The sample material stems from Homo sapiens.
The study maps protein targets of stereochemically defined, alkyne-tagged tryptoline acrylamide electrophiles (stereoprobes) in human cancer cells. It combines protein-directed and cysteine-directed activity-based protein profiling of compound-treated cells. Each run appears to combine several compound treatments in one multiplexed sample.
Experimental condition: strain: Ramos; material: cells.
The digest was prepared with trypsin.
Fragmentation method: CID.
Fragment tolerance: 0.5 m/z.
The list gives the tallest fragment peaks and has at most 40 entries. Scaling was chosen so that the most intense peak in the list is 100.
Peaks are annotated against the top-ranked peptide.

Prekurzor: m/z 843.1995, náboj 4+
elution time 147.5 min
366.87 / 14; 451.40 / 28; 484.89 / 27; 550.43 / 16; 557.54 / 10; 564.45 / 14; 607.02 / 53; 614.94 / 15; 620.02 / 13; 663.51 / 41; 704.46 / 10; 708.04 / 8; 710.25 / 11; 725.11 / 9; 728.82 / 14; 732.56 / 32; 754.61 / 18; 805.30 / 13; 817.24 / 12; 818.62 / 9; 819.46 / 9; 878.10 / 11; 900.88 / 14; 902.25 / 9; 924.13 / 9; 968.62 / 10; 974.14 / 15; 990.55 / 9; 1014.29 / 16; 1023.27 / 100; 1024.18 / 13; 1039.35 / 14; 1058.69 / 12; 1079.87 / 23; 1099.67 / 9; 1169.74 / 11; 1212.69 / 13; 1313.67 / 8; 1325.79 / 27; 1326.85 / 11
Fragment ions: {"y1": 451.40, "y2": 564.45, "y4": 732.56, "y4^2+": 366.87, "y8^2+": 557.54, "y9^2+": 614.94, "y11^2+": 708.04, "y15^2+": 924.13, "y17^2+": 1023.27, "y18^2+": 1079.87, "b6": 968.62, "b7": 1099.67, "b8": 1212.69, "b8^2+": 607.02, "b9": 1325.79, "b9^2+": 663.51, "b9 13C": 1326.85}
Candidates, best first:
1. (tmtpro)-TEFTQGMILPTMN(deam)GESVDPVGQPALK(tmtpro) (prob. 80%)
2. something unlisted (prob. 20%)
Measured neutral mass: 3368.769 Da